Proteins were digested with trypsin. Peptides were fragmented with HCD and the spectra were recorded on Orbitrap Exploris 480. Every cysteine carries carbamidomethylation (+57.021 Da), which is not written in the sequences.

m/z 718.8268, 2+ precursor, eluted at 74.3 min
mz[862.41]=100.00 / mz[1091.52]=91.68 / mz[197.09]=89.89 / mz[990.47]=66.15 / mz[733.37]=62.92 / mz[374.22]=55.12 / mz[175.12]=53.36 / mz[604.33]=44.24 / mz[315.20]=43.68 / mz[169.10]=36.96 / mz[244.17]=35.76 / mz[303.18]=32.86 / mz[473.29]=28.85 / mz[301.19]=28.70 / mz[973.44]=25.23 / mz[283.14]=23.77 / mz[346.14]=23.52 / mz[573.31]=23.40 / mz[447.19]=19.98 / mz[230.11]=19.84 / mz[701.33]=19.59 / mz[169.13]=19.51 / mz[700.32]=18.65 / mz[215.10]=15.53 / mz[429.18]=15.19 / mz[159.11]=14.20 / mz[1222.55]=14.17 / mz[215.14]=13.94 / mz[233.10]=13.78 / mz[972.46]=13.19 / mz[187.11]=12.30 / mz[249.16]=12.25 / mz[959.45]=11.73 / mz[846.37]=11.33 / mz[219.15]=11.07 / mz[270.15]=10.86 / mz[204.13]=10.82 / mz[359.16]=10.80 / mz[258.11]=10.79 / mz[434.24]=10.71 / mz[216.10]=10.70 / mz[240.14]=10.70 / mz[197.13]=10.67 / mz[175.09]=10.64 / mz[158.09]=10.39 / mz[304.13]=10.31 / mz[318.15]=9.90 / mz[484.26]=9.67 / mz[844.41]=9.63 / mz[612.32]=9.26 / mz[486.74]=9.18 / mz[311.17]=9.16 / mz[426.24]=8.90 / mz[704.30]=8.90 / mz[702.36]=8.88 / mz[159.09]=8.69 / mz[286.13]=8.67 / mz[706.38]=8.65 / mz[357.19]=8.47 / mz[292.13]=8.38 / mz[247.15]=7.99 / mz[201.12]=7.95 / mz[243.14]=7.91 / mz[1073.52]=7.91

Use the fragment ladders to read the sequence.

A precursor at m/z 718.8268 with charge 2+ means a neutral mass of 1435.639 Da.

y ions read from the C-terminal end; the starting point is water plus a proton (19.018):
y1 175.12: +156.10 = R
y(n) 303.18: +128.06 = possibly Q, or A + G (order not shown)
y(n) 374.22: +71.04 = A
y(n) 473.29: +99.07 = V
y(n) 604.33: +131.04 = M
y(n) 733.37: +129.04 = E
y(n) 862.41: +129.04 = E
y(n) 990.47: +128.06 = Q
y(n) 1091.52: +101.05 = T
y(n) 1222.55: +131.03 = M
Last y ion to whole peptide (MH+): 214.10 = possibly D + V (order not shown)

b fragments, read from the N-terminus, starting with one proton (1.007):
b2 215.10: +214.09 = possibly D + V (order not shown)
b3 346.14: +131.04 = M
b4 447.19: +101.05 = T
b6 704.30: +257.11 = possibly A + W, or E + Q (order not shown)

Putting the steps together: <gap 214.09>MTQEEMVA<gap 128.06>R. This is not a full sequence.

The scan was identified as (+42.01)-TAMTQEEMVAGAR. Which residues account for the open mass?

- (+42.01)-TA: calculated 214.095, observed 214.09
- GA: calculated 128.059, observed 128.06
The whole peptide comes to 1435.644 Da, against 1435.639 measured.

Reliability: secure
Assignments: y1 = 175.12, y3 = 303.18, y4 = 374.22, y5 = 473.29, y6 = 604.33, y7 = 733.37, y8 = 862.41, y9 = 990.47, y10 = 1091.52, y11 = 1222.55, b2 = 215.10, b3 = 346.14, b4 = 447.19, b6 = 704.30, y1-NH3 = 158.09, y4-NH3 = 357.19, y9-H2O = 972.46, y9-NH3 = 973.44, y9-H2O^2+ = 486.74, y10-H2O = 1073.52, b2-H2O = 197.09, b4-H2O = 429.18, a2 = 187.11, a3 = 318.15, TQ internal = 230.11, MT internal = 233.10, QE internal = 258.11, AMT internal = 304.13, TQE internal = 359.16